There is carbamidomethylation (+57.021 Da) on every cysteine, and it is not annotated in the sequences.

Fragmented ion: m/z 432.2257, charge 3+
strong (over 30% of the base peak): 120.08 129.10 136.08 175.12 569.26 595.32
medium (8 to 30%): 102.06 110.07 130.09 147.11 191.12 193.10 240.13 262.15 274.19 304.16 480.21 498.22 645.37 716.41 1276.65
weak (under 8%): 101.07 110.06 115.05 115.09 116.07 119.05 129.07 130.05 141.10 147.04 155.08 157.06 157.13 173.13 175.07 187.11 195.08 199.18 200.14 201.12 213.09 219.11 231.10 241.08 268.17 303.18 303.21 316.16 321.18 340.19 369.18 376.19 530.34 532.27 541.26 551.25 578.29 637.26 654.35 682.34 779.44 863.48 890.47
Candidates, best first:
- EEKEAIYKER: very likely
Chemical formula: C56H91N15O20; Matched intensity: 41%; Cleavages seen: 4 of 9; Source protein: ATP-dependent DNA/RNA helicase DHX36 (Dhx36, Q8VHK9); Observed mass: 1293.655 Da
Peak labels: 102.06: a1, 136.08: Y immonium, 175.12: y1, 231.10: a2, 241.08: b2-18, 304.16: y2, 369.18: b3-18, 498.22: b4-18, 569.26: b5-18, 578.29: y4-17, 595.32: y4, 682.34: b6-18, 779.44: y6, 890.47: y7-18

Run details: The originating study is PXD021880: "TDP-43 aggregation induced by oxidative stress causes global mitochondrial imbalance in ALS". The biological material was derived from Mus musculus. For digestion, trypsin was used. Instrument for these spectra: Q Exactive HF. Charge deconvolution was applied to those fragments whose charge was readable.